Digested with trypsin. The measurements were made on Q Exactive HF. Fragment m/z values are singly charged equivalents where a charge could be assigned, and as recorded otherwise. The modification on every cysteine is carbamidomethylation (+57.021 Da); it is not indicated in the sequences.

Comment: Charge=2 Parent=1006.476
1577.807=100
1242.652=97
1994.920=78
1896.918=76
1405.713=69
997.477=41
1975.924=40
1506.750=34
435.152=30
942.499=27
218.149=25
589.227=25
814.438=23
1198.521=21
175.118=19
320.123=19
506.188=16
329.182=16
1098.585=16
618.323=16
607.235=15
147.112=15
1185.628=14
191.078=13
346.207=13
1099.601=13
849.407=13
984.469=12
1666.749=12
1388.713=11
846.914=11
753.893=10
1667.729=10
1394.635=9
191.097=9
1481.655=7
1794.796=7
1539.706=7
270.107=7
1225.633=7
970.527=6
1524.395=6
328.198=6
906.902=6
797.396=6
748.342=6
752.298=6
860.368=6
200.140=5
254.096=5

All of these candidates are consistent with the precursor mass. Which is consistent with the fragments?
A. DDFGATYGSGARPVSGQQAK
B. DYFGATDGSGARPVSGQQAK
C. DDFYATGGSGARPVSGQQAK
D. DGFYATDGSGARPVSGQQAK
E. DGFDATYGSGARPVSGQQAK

E, that is, DGFDATYGSGARPVSGQQAK.

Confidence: 0.99
Ion assignments: y(16) (1577.807), y(13) (1242.652), y(19) (1896.918), y(14) (1405.713), precursor-H2O^2 (997.477), y(15) (1506.750), b(4) (435.152), y(2) (218.149), b(6)-H2O (589.227), y(8) (814.438), b(12) (1198.521), b(3) (320.123), b(5) (506.188), y(3)-NH3 (329.182), y(11) (1098.585), y(6) (618.323), b(6) (607.235), y(1) (147.112), y(12) (1185.628), y(3) (346.207), b(17) (1666.749), y(14)-NH3 (1388.713), y(17)^2 (846.914), y(15)^2 (753.893), b(14) (1394.635), b(15) (1481.655), b(18) (1794.796), y(13)-NH3 (1225.633), y(9) (970.527), y(3)-H2O (328.198), b(7)-H2O (752.298), y(2)-H2O (200.140)